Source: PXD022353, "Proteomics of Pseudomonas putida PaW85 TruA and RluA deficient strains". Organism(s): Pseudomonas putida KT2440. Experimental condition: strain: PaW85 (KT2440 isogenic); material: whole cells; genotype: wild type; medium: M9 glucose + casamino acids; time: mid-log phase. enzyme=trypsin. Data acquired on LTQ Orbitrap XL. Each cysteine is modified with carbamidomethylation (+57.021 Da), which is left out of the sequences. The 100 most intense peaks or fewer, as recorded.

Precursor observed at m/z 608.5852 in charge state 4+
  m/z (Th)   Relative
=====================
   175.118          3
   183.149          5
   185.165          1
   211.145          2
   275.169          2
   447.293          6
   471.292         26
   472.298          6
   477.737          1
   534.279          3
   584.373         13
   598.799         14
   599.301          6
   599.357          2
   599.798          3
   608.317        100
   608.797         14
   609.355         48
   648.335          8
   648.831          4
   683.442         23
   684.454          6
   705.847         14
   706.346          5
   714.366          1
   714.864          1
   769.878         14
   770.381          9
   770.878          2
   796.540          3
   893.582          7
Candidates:
* APKDEHYLLEVDQPLVLPVGAK	70%
* APKDEHYLLEVDQPLVIPVGAK	25%
Fragment ions for the leading candidate: 275.17: y(3), 471.29: y(5), 584.37: y(6), 683.44: y(7), 893.58: y(9), 447.29: y(9)²⁺, 477.74: b(8)²⁺, 534.28: b(9)²⁺, 598.80: b(10)²⁺, 648.34: b(11)²⁺, 705.85: b(12)²⁺, 769.88: b(13)²⁺, 183.15: internal PL-CO, 211.15: internal PL, 472.30: y(5) isotope, 599.30: b(10)²⁺ isotope, 599.80: b(10)²⁺ 2nd isotope, 648.83: b(11)²⁺ isotope, 706.35: b(12)²⁺ isotope, 770.38: b(13)²⁺ isotope, 770.88: b(13)²⁺ 2nd isotope